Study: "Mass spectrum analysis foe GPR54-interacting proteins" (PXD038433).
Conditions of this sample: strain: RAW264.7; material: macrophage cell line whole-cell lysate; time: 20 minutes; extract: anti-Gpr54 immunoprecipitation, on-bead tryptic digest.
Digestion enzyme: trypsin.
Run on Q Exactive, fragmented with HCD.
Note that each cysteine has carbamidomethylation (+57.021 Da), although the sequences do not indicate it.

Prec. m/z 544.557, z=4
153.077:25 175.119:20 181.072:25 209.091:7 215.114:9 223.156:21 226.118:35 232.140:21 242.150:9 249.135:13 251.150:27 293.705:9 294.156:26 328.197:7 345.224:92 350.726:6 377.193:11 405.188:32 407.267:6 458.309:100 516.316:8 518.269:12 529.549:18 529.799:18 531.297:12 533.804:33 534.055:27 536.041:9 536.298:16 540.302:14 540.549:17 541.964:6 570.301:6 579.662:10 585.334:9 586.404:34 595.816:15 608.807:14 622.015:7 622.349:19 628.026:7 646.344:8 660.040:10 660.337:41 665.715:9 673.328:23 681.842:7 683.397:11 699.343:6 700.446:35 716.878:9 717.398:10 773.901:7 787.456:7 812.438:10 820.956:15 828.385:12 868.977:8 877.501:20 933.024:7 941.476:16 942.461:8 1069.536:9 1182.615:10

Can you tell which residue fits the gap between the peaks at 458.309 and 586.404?
Observed difference: 128.095. Matching residue: lysine (K). Residue mass: 128.095.

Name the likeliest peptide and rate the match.
[Carbamyl]-HLQLAIRNDEELNKLLGR
Confidence in the match: very likely, 90%

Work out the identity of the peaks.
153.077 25 a1
175.119 20 y1
181.072 25 b1
209.091 7 unassigned
215.114 9 y2-NH3
223.156 21 unassigned
226.118 35 unassigned
232.140 21 y2
242.150 9 internal LQ
249.135 13 unassigned
251.150 27 unassigned
293.705 9 y5(2+)
294.156 26 b2
328.197 7 y3-NH3
345.224 92 y3
350.726 6 y6(2+)
377.193 11 unassigned
405.188 32 b3-NH3
407.267 6 y7(2+)
458.309 100 y4
516.316 8 unassigned
518.269 12 b4-NH3
529.549 18 unassigned
529.799 18 unassigned
531.297 12 unassigned
533.804 33 unassigned
534.055 27 unassigned
536.041 9 unassigned
536.298 16 unassigned
540.302 14 prec-NH3(4+)
540.549 17 prec-NH3(4+)+i
541.964 6 unassigned
570.301 6 unassigned
579.662 10 unassigned
585.334 9 y15(3+)
586.404 34 y5
595.816 15 unassigned
608.807 14 b10-NH3(2+)
622.015 7 unassigned
622.349 19 unassigned
628.026 7 y16(3+)
646.344 8 unassigned
660.040 10 unassigned
660.337 41 unassigned
665.715 9 y17(3+)
673.328 23 b11-NH3(2+)
681.842 7 b11(2+)
683.397 11 unassigned
699.343 6 unassigned
700.446 35 y6
716.878 9 unassigned
717.398 10 unassigned
773.901 7 unassigned
787.456 7 unassigned
812.438 10 y14-NH3(2+)
820.956 15 y14(2+)
828.385 12 unassigned
868.977 8 unassigned
877.501 20 y15(2+)
933.024 7 unassigned
941.476 16 unassigned
942.461 8 unassigned
1069.536 9 unassigned
1182.615 10 unassigned

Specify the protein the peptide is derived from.
Histone H2A type 1-B (H2ac4, C0HKE1), residues 83 to 100 (other genes whose proteins hold it: 6).

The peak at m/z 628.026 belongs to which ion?
That peak, m/z 628.026, is y16(3+): the last 16 residues (QLAIRNDEELNKLLGR), charge 3+.

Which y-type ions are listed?
y1, y2, y3, y4, y5, y6, y7, y14, y15, y16 and y17.